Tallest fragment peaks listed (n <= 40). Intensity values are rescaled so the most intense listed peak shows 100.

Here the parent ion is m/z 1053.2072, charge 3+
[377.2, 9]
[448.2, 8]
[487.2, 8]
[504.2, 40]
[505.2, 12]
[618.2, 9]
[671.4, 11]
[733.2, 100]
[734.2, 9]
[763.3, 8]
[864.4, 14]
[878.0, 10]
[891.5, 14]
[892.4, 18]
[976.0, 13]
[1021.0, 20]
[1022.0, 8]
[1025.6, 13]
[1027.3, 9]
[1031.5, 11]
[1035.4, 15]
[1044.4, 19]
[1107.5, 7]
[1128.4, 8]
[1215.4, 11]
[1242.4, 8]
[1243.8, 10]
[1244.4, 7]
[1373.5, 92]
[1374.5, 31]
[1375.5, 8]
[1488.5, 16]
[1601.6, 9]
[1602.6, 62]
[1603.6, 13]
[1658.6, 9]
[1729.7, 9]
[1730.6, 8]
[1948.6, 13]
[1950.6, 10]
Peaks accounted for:
y4: 671.4
y14++: 878.0
b17++: 892.4
b19++: 976.0
y17-H2O++: 1021.0
b20++: 1025.6
b9: 1027.3
y7: 1107.5
b23++: 1243.8
b19: 1950.6
Proposed peptide: [+229.1629]-SRPNASGGAAC[+57.0215]SGPGPEPAVFC[+57.0215]EPVVK[+229.1629] as its M+1 isotope
Certainty: 0.55

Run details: Taxon: Homo sapiens. The digestion used trypsin. Instrument used: Orbitrap Fusion Lumos. Fragmentation used: CID. Fragment masses are of low resolution, good to about 0.5 m/z.